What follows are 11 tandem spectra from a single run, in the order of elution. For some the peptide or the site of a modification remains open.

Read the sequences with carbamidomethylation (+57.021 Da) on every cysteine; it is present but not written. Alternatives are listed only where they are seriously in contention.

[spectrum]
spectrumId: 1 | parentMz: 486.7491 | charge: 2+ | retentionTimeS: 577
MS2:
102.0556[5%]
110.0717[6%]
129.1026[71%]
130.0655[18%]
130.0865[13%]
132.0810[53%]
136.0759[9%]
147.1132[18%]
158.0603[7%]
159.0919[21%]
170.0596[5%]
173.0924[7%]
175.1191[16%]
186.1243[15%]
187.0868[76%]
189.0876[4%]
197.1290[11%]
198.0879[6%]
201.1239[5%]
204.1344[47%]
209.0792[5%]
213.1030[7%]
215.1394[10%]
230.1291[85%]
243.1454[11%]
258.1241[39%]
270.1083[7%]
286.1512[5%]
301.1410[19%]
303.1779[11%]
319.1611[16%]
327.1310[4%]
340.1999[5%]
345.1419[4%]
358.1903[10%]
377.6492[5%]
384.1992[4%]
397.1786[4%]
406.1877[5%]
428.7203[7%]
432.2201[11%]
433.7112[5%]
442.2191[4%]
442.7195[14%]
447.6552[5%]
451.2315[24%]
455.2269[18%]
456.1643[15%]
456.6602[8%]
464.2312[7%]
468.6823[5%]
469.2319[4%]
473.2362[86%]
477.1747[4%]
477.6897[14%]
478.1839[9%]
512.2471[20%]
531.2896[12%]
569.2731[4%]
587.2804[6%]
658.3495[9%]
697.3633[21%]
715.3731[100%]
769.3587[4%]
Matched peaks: 147.1132 (y1 +K); 204.1344 (y2 +G); 319.1611 (y3 +N[Deamidated]); 473.2362 (y5 +PG); 658.3495 (y7 +GK); 715.3731 (y8 +G); 358.1903 (y8(2+)); 451.2315 (y9(2+) +W); 258.1241 (b2 +AW); 769.3587 (b8); 129.1026 (y1-18); 130.0865 (y1-17); 186.1243 (y2-18); 442.7195 (y9-17(2+)); 230.1291 (a2); 243.1454 (GGK internal); 270.1083 (PGN[Deamidated] internal); 327.1310 (PGN[Deamidated]G internal); 340.1999 (GGKP internal); 159.0919 (W immonium)
Sequence: AWGGKPGN[Deamidated]GK, probability 0.99
Modifications: deamidation on N8
Calculated monoisotopic mass: 971.4825 Da
Precursor mass error: +1.2 ppm

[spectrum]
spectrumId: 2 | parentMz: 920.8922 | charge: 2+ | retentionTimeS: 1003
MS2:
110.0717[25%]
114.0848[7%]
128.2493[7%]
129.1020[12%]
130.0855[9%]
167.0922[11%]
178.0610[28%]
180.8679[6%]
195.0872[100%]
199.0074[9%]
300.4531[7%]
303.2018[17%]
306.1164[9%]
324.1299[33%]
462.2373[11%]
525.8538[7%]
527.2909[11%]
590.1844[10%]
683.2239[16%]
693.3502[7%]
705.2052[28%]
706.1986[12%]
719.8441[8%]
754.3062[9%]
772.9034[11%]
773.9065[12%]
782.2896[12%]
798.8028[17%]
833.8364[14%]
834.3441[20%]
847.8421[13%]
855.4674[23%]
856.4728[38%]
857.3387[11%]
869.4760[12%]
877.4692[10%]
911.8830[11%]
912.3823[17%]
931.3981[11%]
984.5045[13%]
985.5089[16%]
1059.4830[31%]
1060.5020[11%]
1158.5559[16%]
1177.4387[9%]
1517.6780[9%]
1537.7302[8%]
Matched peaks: 303.2018 (y3 +GVK); 527.2909 (y5 +SH); 1158.5559 (y10); 195.0872 (b2 +GH); 324.1299 (b3 +E); 683.2239 (b6 +EDD); 782.2896 (b7 +V); 1177.4387 (b10 +PE[Cation:Na]F); 847.8421 (b15(2+)); 129.1020 (y1-18); 130.0855 (y1-17); 306.1164 (b3-18); 167.0922 (a2); 911.8830 (precursor-18(2+)); 912.3823 (precursor-17(2+)); 110.0717 (H immonium)
Sequence: GHEEDDVPEFHSHGVK + a sodium ion in place of a proton (+21.982 Da) (site open), probability 0.90
Source protein: Fibrinogen alpha chain (LOC106578169, A0A1S3N9Y0)
Organism: Salmo salar

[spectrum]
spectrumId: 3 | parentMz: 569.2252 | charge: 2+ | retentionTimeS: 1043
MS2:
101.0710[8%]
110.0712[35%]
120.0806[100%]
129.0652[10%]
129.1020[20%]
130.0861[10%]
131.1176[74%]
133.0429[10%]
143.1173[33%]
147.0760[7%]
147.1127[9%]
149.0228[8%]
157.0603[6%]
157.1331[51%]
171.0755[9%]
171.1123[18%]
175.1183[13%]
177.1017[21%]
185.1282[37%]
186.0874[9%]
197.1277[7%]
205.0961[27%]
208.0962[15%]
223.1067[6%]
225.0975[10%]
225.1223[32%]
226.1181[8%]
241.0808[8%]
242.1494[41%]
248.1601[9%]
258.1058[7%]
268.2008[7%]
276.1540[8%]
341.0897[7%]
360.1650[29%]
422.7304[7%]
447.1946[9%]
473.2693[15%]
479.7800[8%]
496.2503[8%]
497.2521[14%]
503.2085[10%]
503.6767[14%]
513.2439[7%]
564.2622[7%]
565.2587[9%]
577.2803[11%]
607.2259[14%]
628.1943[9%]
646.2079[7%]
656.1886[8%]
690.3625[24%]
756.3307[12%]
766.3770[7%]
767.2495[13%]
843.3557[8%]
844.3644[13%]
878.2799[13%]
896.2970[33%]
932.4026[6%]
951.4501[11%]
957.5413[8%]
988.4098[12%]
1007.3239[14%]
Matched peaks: 223.1067 (y2 +GF); 360.1650 (y3 +H); 447.1946 (y4 +S); 607.2259 (y5 +C); 767.2495 (y6 +C); 896.2970 (y7 +E); 242.1494 (b2 +LQ); 205.0961 (y2-18); 878.2799 (y7-18); 1007.3239 (y8-17); 503.6767 (y8-18(2+)); 225.1223 (b2-17); 101.0710 (Q immonium); 110.0712 (H immonium); 120.0806 (F immonium); 133.0429 (C(cam) immonium)
Sequence: LQECCSHGF, probability 0.99
Modifications: only the fixed ones
Calculated monoisotopic mass: 1136.4379 Da
Precursor mass error: -1.8 ppm
Source protein: Complement C4 (LOC106573398, A0ABM3EVL7)
Organism: Salmo salar

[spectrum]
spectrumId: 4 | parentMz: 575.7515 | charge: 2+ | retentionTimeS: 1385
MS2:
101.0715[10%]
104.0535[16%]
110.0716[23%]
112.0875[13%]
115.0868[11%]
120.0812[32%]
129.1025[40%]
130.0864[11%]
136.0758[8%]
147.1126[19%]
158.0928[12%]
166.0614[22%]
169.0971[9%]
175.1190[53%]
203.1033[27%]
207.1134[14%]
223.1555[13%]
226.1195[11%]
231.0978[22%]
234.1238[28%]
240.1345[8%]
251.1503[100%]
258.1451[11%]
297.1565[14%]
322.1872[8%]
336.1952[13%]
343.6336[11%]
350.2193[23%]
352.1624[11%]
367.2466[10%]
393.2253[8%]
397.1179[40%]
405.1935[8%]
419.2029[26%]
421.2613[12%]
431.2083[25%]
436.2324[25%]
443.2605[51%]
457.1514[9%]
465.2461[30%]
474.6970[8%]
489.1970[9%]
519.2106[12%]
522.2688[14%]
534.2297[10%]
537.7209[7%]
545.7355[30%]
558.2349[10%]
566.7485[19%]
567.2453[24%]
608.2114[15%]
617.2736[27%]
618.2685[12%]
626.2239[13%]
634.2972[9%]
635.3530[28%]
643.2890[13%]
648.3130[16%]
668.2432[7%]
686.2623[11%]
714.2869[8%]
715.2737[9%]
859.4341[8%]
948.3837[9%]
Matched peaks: 175.1190 (y1 +R); 322.1872 (y2 +F); 436.2324 (y3 +N); 686.2623 (y5 +PD[Cation:Ca]); 343.6336 (y5(2+)); 519.2106 (y8(2+) +HVD); 251.1503 (b2 +LH); 350.2193 (b3 +V); 465.2461 (b4 +D); 715.2737 (b6 +PD[Cation:Ca]); 158.0928 (y1-17); 419.2029 (y3-17); 668.2432 (y5-18); 223.1555 (a2); 566.7485 (precursor-18(2+)); 567.2453 (precursor-17(2+)); 352.1624 (HVD internal); 110.0716 (H immonium); 112.0875 (R-17 immonium); 120.0812 (F immonium)
Sequence: LHVDPDNFR and a calcium ion in place of two protons (+37.947 Da), position not fixed by the fragments, probability 0.90

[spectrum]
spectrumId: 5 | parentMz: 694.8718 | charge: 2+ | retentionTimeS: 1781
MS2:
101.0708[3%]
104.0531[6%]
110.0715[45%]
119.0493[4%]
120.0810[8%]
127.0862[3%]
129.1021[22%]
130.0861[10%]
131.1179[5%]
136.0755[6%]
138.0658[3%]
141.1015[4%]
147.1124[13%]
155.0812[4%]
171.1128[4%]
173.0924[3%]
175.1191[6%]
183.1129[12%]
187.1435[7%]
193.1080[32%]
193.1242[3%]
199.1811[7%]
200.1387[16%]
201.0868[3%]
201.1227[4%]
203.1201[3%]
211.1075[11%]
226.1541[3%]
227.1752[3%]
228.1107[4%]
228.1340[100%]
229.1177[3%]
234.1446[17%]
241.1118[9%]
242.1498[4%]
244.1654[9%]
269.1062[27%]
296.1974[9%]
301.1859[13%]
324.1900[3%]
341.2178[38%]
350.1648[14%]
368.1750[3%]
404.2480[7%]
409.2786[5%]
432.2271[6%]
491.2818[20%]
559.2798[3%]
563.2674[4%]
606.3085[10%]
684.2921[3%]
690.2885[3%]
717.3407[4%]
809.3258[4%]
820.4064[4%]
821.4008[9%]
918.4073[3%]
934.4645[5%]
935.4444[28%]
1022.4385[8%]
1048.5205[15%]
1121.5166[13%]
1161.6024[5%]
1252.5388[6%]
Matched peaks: 147.1124 (y1 +K); 234.1446 (y2 +S); 404.2480 (y4 +GI); 491.2818 (y5 +S); 606.3085 (y6 +N[Deamidated]); 821.4008 (y8 +SQ); 935.4444 (y9 +N); 1048.5205 (y10 +L); 1161.6024 (y11 +L); 228.1340 (b2 +IN); 341.2178 (b3 +L); 129.1021 (y1-18); 130.0861 (y1-17); 717.3407 (y7-17); 918.4073 (y9-17); 211.1075 (b2-17); 324.1900 (b3-17); 200.1387 (a2); 171.1128 (GI internal); 183.1129 (IS-18 internal); 199.1811 (LL-28 internal); 201.1227 (IS internal); 227.1752 (LL internal); 101.0708 (Q immonium)
Sequence: INLLNSQN[Deamidated]SGISK, probability 0.99
Modifications: deamidation on N8
Calculated monoisotopic mass: 1387.7307 Da
Precursor mass error: -1.2 ppm
Source protein: Leucine-rich repeat-containing protein DDB_G0290503 isoform X1 (LOC106569441, A0ABM3CUI0)
Organism: Salmo salar

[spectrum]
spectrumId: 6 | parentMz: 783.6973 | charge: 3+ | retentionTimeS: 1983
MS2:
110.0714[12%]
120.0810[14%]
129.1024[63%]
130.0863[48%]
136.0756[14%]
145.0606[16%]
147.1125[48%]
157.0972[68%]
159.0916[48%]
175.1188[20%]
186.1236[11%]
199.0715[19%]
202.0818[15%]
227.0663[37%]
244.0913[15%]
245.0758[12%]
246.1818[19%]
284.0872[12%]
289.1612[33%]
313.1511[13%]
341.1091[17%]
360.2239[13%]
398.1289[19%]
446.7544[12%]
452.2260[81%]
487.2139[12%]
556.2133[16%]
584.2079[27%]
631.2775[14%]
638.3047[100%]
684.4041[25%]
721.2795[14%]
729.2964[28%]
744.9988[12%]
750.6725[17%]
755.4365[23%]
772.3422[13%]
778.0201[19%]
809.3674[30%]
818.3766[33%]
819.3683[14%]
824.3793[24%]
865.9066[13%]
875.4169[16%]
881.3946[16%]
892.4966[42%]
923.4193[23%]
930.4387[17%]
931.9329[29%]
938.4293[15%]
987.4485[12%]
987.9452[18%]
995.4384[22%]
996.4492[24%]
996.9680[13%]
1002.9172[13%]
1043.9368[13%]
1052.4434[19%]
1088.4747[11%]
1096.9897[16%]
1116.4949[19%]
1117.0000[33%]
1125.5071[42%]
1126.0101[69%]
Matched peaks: 147.1125 (y1 +K); 246.1818 (y2 +V); 360.2239 (y3 +N); 684.4041 (y7); 755.4365 (y8 +A); 892.4966 (y9 +H); 446.7544 (y9(2+)); 818.3766 (y15(2+)); 931.9329 (y17(2+) +NI); 996.4492 (y18(2+) +E); 1096.9897 (y20(2+) +SN); 1125.5071 (y21(2+) +G); 750.6725 (y21(3+)); 157.0972 (b2 +VG); 487.2139 (b5 +SNE); 995.4384 (b19(2+)); 1052.4434 (b20(2+) +N); 130.0863 (y1-17); 809.3674 (y15-18(2+)); 865.9066 (y16-18(2+)); 923.4193 (y17-17(2+)); 987.4485 (y18-18(2+)); 987.9452 (y18-17(2+)); 1088.4747 (y20-17(2+)); 1116.4949 (y21-18(2+)); 1117.0000 (y21-17(2+)); 1043.9368 (b20-17(2+)); 129.1024 (a2); 778.0201 (precursor-17(3+)); 145.0606 (GS internal); 202.0818 (SN internal); 244.0913 (NE internal); 110.0714 (H immonium); 120.0810 (F immonium); 1126.0101 (y21(2+) 13C)
Sequence: VGSNENIFVESQDHAGGPLNVK and a calcium ion in place of two protons (+37.947 Da), position not fixed by the fragments, probability 0.90

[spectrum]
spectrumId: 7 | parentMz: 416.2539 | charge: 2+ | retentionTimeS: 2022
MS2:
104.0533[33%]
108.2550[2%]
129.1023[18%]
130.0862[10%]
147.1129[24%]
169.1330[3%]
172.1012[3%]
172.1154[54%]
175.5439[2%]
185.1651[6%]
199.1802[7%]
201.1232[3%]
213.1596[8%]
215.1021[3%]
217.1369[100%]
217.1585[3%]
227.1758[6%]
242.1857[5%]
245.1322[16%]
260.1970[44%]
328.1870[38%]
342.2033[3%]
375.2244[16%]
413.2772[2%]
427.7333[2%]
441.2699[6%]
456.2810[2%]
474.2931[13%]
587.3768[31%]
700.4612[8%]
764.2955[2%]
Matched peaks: 147.1129 (y1 +K); 260.1970 (y2 +L); 375.2244 (y3 +D); 474.2931 (y4 +V); 587.3768 (y5 +I); 700.4612 (y6 +I); 245.1322 (b2 +MI); 129.1023 (y1-18); 130.0862 (y1-17); 242.1857 (y2-18); 456.2810 (y4-18); 217.1369 (a2); 185.1651 (IV-28 internal); 199.1802 (II-28 internal); 213.1596 (IV internal); 215.1021 (VD internal); 227.1758 (II internal); 328.1870 (IVD internal); 441.2699 (IIVD internal); 104.0533 (M immonium)
Sequence: MIIVDLK, probability 0.50 or MILVDLK, probability 0.50
The I/L forms fit the peaks equally well.

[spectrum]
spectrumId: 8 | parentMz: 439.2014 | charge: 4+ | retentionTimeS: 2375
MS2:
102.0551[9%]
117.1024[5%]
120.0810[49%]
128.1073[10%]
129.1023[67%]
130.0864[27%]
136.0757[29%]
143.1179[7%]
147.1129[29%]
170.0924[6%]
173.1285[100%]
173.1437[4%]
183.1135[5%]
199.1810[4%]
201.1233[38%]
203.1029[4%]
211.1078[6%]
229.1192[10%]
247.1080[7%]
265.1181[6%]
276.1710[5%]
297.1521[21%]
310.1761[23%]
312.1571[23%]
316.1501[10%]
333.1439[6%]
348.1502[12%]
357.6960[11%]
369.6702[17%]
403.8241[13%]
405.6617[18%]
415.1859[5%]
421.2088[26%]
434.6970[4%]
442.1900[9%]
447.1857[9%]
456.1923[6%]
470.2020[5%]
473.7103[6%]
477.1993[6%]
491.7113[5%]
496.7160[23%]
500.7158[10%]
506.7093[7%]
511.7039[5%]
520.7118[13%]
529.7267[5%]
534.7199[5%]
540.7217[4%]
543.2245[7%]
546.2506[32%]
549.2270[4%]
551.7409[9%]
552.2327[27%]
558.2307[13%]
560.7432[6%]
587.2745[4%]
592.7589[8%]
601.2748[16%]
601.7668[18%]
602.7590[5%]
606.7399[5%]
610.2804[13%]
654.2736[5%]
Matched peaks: 147.1129 (y1 +K); 310.1761 (y2 +Y); 357.6960 (y5(2+) +FKE); 549.2270 (y8(2+) +D[Cation:Ca]TE); 606.7399 (y9(2+) +D); 201.1233 (b2 +SI); 316.1501 (b3 +D); 129.1023 (y1-18); 130.0864 (y1-17); 421.2088 (y3-18); 211.1078 (y3-18(2+)); 654.2736 (y10-18(2+)); 183.1135 (b2-18); 173.1285 (a2); 434.6970 (precursor-18(4+)); 229.1192 (ID internal); 276.1710 (FK internal); 102.0551 (E immonium); 120.0810 (F immonium); 136.0757 (Y immonium)
Sequence: SIDLLDDTEFKEYK with a calcium ion in place of two protons (+37.947 Da); the site is not settled, probability 0.90
Source protein: Apolipoprotein A-I (APOA1, B5XBH3)
Organism: Salmo salar

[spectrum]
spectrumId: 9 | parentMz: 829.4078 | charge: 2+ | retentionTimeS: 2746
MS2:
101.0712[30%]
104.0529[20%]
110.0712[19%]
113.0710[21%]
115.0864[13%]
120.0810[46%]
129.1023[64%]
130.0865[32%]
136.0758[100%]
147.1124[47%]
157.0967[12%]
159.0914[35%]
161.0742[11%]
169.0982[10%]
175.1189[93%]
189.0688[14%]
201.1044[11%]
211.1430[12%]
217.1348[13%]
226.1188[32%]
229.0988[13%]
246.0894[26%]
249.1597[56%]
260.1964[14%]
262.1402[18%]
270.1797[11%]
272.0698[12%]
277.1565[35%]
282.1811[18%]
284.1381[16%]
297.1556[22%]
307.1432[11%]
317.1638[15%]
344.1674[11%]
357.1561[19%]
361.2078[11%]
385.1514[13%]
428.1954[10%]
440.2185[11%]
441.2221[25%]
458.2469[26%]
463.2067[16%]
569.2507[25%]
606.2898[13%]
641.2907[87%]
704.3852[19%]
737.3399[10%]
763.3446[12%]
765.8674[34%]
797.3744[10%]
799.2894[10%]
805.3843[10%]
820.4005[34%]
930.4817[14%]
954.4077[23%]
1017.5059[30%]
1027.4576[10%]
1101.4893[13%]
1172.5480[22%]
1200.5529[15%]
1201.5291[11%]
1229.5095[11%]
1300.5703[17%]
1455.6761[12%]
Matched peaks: 175.1189 (y1 +R); 458.2469 (y3 +PW); 704.3852 (y5 +FV); 930.4817 (y7 +PE); 1017.5059 (y8 +S); 157.0967 (b2 +VG); 270.1797 (b3 +L); 641.2907 (b6 +AYD[Cation:Na]); 954.4077 (b9 +SPE); 1101.4893 (b10 +F); 1200.5529 (b11 +V); 344.1674 (y2-17); 441.2221 (y3-17); 569.2507 (y9-17(2+)); 1300.5703 (y10-17); 129.1023 (a2); 820.4005 (precursor-18(2+)); 284.1381 (PW internal); 120.0810 (F immonium); 136.0758 (Y immonium); 159.0914 (W immonium)
Sequence: VGLAYDSPEFVPWR with a sodium ion in place of a proton (+21.982 Da) (unlocalised), probability 0.90
Source protein: Lipocalin-15 (lcn15, A0A1S3PHD4)
Organism: Salmo salar

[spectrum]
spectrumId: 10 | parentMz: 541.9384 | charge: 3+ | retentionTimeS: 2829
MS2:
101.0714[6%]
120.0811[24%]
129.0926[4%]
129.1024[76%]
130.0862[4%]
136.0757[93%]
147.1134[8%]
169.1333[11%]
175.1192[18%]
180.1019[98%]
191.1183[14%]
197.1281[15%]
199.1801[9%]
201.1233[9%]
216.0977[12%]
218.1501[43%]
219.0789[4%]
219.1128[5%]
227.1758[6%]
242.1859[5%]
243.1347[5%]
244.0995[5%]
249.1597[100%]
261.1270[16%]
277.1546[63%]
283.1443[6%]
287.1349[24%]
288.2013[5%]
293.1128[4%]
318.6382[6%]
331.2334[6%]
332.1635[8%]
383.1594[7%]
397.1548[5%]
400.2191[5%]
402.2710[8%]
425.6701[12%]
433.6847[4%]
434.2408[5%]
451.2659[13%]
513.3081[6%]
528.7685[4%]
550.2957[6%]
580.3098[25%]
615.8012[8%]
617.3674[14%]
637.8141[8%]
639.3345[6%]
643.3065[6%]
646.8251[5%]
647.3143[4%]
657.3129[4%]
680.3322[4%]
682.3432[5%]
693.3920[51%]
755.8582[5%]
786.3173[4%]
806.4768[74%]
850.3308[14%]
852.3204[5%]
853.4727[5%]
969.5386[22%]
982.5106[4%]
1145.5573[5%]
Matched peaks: 218.1501 (y2 +KA); 331.2334 (y3 +I); 402.2710 (y4 +A); 617.3674 (y6 +SQ); 982.5106 (y9 +E[Cation:Na]TI); 646.8251 (y11(2+) +FY); 682.3432 (y12(2+) +A); 755.8582 (y13(2+) +M[Oxidation]); 261.1270 (b2 +LM[Oxidation]); 332.1635 (b3 +A); 201.1233 (y2-17); 513.3081 (y5-17); 637.8141 (y11-18(2+)); 197.1281 (b2-64); 287.1349 (SQA internal); 400.2191 (ISQA internal); 101.0714 (Q immonium); 120.0811 (F immonium); 136.0757 (Y immonium)
Sequence: LM[Oxidation]AFYETISQAIKA with a sodium ion in place of a proton (+21.982 Da); the site is not settled, probability 0.90
Source protein: Apolipoprotein A-I (APOA1, B5XBH3)
Organism: Salmo salar

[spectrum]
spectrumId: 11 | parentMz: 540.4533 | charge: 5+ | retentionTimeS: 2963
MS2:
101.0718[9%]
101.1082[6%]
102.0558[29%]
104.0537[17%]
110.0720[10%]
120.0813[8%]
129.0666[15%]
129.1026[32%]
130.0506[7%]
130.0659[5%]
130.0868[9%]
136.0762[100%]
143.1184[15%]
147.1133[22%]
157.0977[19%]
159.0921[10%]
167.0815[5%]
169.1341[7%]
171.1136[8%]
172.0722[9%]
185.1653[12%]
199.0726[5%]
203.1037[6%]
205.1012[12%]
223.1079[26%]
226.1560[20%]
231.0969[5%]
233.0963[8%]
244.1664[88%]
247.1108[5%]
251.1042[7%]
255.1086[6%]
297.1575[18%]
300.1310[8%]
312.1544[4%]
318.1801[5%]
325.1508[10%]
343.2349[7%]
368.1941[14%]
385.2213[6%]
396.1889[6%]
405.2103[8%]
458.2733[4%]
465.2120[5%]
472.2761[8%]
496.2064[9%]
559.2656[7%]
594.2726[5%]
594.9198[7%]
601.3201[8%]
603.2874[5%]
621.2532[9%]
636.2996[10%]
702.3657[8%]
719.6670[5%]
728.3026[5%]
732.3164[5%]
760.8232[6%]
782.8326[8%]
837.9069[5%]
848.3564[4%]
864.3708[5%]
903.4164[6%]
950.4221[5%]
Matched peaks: 147.1133 (y1 +K); 244.1664 (y2 +P); 343.2349 (y3 +V); 472.2761 (y4 +E); 601.3201 (y5 +E); 702.3657 (y6 +T); 837.9069 (y15(2+)); 636.2996 (y17(3+) +TM); 719.6670 (y19(3+) +SY); 129.0666 (b2 +AG); 300.1310 (b4 +NG); 129.1026 (y1-18); 130.0868 (y1-17); 226.1560 (y2-18); 396.1889 (b5-17); 101.0718 (a2); 143.1184 (GL-28 internal); 171.1136 (GL internal); 172.0722 (GN internal); 203.1037 (TT internal); 205.1012 (TM-28 internal); 223.1079 (SY-28 internal); 231.0969 (TE internal); 233.0963 (TM internal); 251.1042 (SY internal); 101.1082 (K immonium); 102.0558 (E immonium); 104.0537 (M immonium); 110.0720 (H immonium); 136.0762 (Y immonium)
Sequence: AGNGLESYTMAVNHLADLTTEEVPK with a calcium ion in place of two protons (+37.947 Da) (unlocalised), probability 0.90
Source protein: Cystein proteinase inhibitor protein salarin (salarin, Q70SU8)
Organism: Salmo salar

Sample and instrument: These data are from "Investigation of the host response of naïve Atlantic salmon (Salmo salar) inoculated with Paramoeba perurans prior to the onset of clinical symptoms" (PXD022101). The sample was prepared from Salmo salar. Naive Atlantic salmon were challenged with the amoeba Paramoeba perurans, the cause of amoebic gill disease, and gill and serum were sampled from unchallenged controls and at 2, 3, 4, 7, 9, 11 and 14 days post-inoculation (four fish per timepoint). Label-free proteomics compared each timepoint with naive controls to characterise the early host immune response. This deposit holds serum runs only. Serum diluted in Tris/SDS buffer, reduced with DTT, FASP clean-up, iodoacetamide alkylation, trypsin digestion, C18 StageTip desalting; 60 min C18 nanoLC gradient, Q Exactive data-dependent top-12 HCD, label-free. Sample conditions: material: blood serum. Protease for the digest: trypsin. The mass spectrometer used was Q Exactive, with HCD as the fragmentation method.